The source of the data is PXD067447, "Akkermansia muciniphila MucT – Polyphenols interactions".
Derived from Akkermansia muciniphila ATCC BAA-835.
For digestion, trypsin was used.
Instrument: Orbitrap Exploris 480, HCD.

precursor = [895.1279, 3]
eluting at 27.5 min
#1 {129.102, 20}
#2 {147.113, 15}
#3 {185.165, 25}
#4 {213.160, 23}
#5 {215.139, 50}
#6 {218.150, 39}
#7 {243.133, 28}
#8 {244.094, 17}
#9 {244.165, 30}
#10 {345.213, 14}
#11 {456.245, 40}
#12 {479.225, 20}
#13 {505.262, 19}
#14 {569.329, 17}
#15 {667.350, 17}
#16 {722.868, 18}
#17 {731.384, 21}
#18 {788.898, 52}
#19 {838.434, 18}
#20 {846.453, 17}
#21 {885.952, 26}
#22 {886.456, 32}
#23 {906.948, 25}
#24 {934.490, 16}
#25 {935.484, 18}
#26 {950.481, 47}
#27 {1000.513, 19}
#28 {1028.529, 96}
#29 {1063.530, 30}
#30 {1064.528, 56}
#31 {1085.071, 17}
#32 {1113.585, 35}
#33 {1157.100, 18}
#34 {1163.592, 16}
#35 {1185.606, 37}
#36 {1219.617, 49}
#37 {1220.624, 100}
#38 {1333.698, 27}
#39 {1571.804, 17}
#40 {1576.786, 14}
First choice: ELAGSGIGVTMQYPEARWDKHLPK
Probability: 0.90
Modifications: none; Elemental formula: C120H187N33O35S; Mass error: +1.1 ppm; Bonds covered: 9 of 23; From protein: NADH-quinone oxidoreductase subunit I (nuoI, B2ULY5); Residues: 46-69; Taxon: Akkermansia muciniphila; Measured neutral mass: 2682.362 Da; Order taken from the database: E1-L2, G8-V9, T10-L22
Fragment annotation: b22^2+ = 1220.62, y17^2+ = 1028.53, a2 = 215.14, y15^2+ = 950.48, y21^2+ = 1185.61, y19^2+ = 1113.59, y2 = 244.17, b2 = 243.13, y1-H2O = 129.10, y20^2+ = 1157.10, b8-H2O = 667.35, y18^2+ = 1085.07, y1 = 147.11